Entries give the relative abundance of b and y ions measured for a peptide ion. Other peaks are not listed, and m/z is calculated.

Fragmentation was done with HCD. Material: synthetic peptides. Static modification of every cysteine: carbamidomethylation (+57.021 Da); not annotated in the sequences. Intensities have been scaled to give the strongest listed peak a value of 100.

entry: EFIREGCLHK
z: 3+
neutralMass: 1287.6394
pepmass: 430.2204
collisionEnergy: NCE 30
msms:
- [142.589, 1, "y2(2+)"]
- [147.113, 25, "y1"]
- [199.132, 2, "y3(2+)"]
- [277.118, 1, "b2"]
- [279.147, 5, "y4(2+)"]
- [284.172, 29, "y2"]
- [307.658, 11, "y5(2+)"]
- [397.256, 13, "y3"]
- [450.229, 100, "y7(2+)"]
- [506.771, 78, "y8(2+)"]
- [557.286, 12, "y4"]
- [571.774, 8, "b9(2+)"]
- [580.306, 20, "y9(2+)"]
- [614.308, 13, "y5"]
- [743.350, 9, "y6"]

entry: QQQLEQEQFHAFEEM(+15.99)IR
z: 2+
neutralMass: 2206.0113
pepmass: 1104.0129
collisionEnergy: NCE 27
msms:
- [175.119, 40, "y1"]
- [257.124, 40, "b2"]
- [288.203, 10, "y2"]
- [385.183, 30, "b3"]
- [435.238, 25, "y3"]
- [498.267, 20, "b4"]
- [564.281, 45, "y4"]
- [627.310, 25, "b5"]
- [693.324, 50, "y5"]
- [755.368, 10, "b6"]
- [790.862, 15, "y12(2+)"]
- [840.392, 70, "y6"]
- [855.383, 15, "y13(2+)"]
- [884.411, 15, "b7"]
- [911.429, 85, "y7"]
- [911.925, 15, "y14(2+)"]
- [975.954, 50, "y15(2+)"]
- [1012.469, 15, "b8"]
- [1039.984, 5, "y16(2+)"]
- [1048.488, 100, "y8"]
- [1159.538, 15, "b9"]
- [1195.556, 50, "y9"]
- [1296.597, 20, "b10"]
- [1323.615, 50, "y10"]
- [1367.634, 30, "b11"]
- [1452.658, 30, "y11"]
- [1514.702, 10, "b12"]
- [1580.716, 35, "y12"]
- [1709.759, 25, "y13"]
- [1822.843, 10, "y14"]

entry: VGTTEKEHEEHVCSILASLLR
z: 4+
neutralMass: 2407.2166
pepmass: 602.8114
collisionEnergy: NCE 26
msms:
- [157.097, 7, "b2"]
- [175.119, 5, "y1"]
- [244.663, 3, "y4(2+)"]
- [258.145, 2, "b3"]
- [280.182, 5, "y5(2+)"]
- [288.203, 9, "y2"]
- [336.724, 12, "y6(2+)"]
- [401.287, 11, "y3"]
- [488.319, 58, "y4"]
- [506.241, 4, "b9(2+)"]
- [512.896, 12, "b13(3+)"]
- [516.797, 2, "y9(2+)"]
- [541.907, 21, "b14(3+)"]
- [559.356, 100, "y5"]
- [579.602, 8, "b15(3+)"]
- [598.305, 16, "y15(3+)"]
- [617.297, 5, "b16(3+)"]
- [639.291, 12, "b11(2+)"]
- [672.440, 75, "y6"]
- [684.018, 1, "y17(3+)"]
- [688.826, 9, "b12(2+)"]
- [699.382, 2, "y12(2+)"]
- [717.700, 9, "y18(3+)"]
- [745.373, 4, "b7"]
- [751.383, 20, "y19(3+)"]
- [763.903, 2, "y13(2+)"]
- [768.841, 10, "b13(2+)"]
- [770.390, 56, "y20(3+)"]
- [785.524, 5, "y7"]
- [812.357, 46, "b14(2+)"]
- [832.433, 2, "y14(2+)"]
- [868.899, 53, "b15(2+)"]
- [872.556, 8, "y8"]
- [925.441, 17, "b16(2+)"]
- [960.960, 7, "b17(2+)"]
- [1032.587, 4, "y9"]

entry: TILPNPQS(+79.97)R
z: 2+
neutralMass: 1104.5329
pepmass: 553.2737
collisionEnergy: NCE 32
msms:
- [175.119, 36, "y1"]
- [215.139, 100, "b2"]
- [328.223, 8, "b3"]
- [341.139, 25, "y5(2+)"]
- [389.666, 15, "y6(2+)"]
- [446.208, 7, "y7(2+)"]
- [567.229, 18, "y4"]
- [778.324, 49, "y6"]
- [891.408, 10, "y7"]